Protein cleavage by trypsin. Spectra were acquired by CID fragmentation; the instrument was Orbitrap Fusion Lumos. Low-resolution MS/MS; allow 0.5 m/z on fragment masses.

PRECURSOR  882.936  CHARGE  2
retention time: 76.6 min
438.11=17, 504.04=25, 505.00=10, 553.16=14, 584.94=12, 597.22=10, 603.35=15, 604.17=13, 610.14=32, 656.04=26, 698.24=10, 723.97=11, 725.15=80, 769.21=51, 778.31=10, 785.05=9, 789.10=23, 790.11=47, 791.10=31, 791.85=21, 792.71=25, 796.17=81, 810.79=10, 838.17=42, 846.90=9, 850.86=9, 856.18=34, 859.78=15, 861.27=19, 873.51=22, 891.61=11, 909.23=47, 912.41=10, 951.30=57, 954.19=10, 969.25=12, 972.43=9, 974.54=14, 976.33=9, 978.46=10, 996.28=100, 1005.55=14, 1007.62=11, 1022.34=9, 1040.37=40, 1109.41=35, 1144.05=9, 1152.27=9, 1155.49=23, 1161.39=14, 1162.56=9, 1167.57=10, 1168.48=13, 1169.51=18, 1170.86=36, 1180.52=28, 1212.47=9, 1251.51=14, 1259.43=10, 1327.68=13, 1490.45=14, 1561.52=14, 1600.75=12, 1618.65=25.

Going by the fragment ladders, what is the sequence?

For the precursor at m/z 882.936 in charge state 2+, the neutral mass is 1763.857 Da.

y series from the C-terminal end, starting value H2O + H+ (19.018):
y 438.11: +419.09 = a gap (residues unknown)
y 553.16: +115.05 = D
y 610.14: +56.98 = G
y 725.15: +115.01 = D
y 796.17: +71.02 = A
y 909.23: +113.06 = L/I
y 996.28: +87.05 = S
y 1109.41: +113.13 = L/I
y 1180.52: +71.11 = A
y 1251.51: +70.99 = A
Spacing between the final y ion and MH+: 513.35 = a gap (residues unknown)

b ions in order from the N-terminus, measured from a proton (1.007):
b 656.04: +655.03 = a gap (residues unknown)
b 769.21: +113.17 = L/I
b 856.18: +86.97 = S
b 969.25: +113.07 = L/I
b 1040.37: +71.12 = A
b 1155.49: +115.12 = D
b 1212.47: +56.98 = G
b 1490.45: +277.98 = a gap that may be D + Y, or F + M, or M + M(+15.99) (this step gives no order)
b 1618.65: +128.20 = K/Q
Remaining mass between the last b ion and MH+ - H2O: 128.20 = K/Q

The complement of y 438.11 lies 162.69 from b 1490.45: Y

What the steps support is [513.35 Da]AALSLADGDY(K/Q)(K/Q); they leave the rest open. Mass does not tell L from I, so L stands for either.

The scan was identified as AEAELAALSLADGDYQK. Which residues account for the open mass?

AEAEL weighs 513.243, for the gap of 513.35.
Calculated mass 1763.858 Da; observed 1763.857 Da.

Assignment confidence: firm, 99%
Identified fragments: {"y3": 438.11, "y4": 553.16, "y5": 610.14, "y6": 725.15, "y7": 796.17, "y8": 909.23, "y9": 996.28, "y10": 1109.41, "y11": 1180.52, "y12": 1251.51, "b7": 656.04, "b8": 769.21, "b9": 856.18, "b10": 969.25, "b11": 1040.37, "b12": 1155.49, "b13": 1212.47, "b15": 1490.45, "b16": 1618.65, "b10-H2O": 951.30, "b11-H2O": 1022.34, "b9-H2O or y16-H2O²⁺": 838.17}